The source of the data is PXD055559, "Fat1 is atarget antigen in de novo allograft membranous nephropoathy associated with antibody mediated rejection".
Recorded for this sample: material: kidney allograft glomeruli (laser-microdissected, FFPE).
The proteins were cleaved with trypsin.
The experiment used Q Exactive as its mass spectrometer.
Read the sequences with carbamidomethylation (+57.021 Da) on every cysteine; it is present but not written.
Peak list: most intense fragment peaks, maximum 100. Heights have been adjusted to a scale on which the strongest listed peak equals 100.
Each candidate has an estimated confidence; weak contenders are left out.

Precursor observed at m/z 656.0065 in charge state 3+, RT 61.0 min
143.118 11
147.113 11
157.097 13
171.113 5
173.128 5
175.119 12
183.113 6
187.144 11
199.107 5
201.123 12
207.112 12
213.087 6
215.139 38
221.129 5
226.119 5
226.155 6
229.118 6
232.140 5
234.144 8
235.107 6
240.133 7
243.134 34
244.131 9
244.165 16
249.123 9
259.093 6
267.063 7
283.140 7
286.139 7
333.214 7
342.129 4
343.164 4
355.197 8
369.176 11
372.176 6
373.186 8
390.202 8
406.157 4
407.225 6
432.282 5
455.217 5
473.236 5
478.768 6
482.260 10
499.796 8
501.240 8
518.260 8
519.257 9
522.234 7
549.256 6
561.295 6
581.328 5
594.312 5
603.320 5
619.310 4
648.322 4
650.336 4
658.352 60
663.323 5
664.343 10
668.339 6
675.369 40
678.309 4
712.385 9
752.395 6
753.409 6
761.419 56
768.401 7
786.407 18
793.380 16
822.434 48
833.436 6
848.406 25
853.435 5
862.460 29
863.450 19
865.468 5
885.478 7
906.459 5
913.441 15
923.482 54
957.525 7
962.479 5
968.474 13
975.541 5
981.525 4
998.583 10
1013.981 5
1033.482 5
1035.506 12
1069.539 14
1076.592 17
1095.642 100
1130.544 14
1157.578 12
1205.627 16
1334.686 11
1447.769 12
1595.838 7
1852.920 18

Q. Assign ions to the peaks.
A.
y1 147.113
y2 244.165
y3 407.225
y6 761.419
y7 862.460
y8 975.541
y9 1076.592
y10 1205.627
y10^2+ 603.320
y11 1334.686
y12 1447.769
y15 1852.920
b2 243.134
b3 372.176
y2-H2O 226.155
y3-NH3 390.202
y8-H2O 957.525
y10-H2O^2+ 594.312
y14-H2O^2+ 853.435
b4-H2O 501.240
a2 215.139
precursor-NH3^3+ 650.336
internal PEK 355.197
internal PEKY 518.260

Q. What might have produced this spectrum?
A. IEEFLEETLTPEKYPK (high)

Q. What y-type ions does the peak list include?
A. y1, y2, y3, y6, y7, y8, y9, y10, y11, y12 and y15.

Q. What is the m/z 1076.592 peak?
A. Assignment for m/z 1076.592: y9, i.e. the last 9 residues (TLTPEKYPK), charge 1+.

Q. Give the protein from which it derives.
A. Chloride intracellular channel protein 5 (CLIC5, Q9NZA1), residues 247 to 262.

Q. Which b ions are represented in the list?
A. b2 and b3.